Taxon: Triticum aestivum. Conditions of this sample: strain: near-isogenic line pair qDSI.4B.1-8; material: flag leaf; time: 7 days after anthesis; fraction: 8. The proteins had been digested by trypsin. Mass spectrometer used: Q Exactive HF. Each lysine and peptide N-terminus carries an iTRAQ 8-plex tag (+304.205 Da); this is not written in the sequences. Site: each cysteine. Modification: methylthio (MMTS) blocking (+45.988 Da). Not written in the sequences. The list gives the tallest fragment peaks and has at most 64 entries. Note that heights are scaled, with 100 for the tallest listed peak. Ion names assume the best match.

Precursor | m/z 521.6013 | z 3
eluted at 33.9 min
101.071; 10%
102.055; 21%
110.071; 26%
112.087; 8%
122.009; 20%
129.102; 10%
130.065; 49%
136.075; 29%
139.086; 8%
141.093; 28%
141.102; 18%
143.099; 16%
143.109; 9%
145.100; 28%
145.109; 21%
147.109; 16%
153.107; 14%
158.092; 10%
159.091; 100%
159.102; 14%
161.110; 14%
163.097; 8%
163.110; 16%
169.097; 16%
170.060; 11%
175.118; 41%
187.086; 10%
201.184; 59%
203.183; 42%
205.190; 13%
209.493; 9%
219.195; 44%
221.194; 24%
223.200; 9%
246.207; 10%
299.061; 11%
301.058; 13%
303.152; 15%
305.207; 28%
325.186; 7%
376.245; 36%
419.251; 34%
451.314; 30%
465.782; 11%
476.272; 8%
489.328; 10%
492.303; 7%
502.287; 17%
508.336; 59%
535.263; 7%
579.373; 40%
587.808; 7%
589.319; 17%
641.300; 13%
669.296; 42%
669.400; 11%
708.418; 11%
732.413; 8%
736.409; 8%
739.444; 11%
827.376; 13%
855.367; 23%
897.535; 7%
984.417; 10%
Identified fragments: {"y1 +K": 451.314, "y2 +G": 508.336, "y3 +A": 579.373, "y4 +E": 708.418, "b1 +N": 419.251, "b3 +TC": 669.296, "b4 +W": 855.367, "b5 +E": 984.417, "b2-18": 502.287, "a2": 492.303, "a3": 641.300, "a4": 827.376, "E immonium": 102.055, "W immonium": 159.091}
Peptide call: NTCWEAGK (secure)
Mods: only the fixed ones | Calculated mass: 1561.7842 Da | Matched intensity: 32% | Cleavages seen: 6 of 7 | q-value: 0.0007 | Stretches of unproven order: T2-C3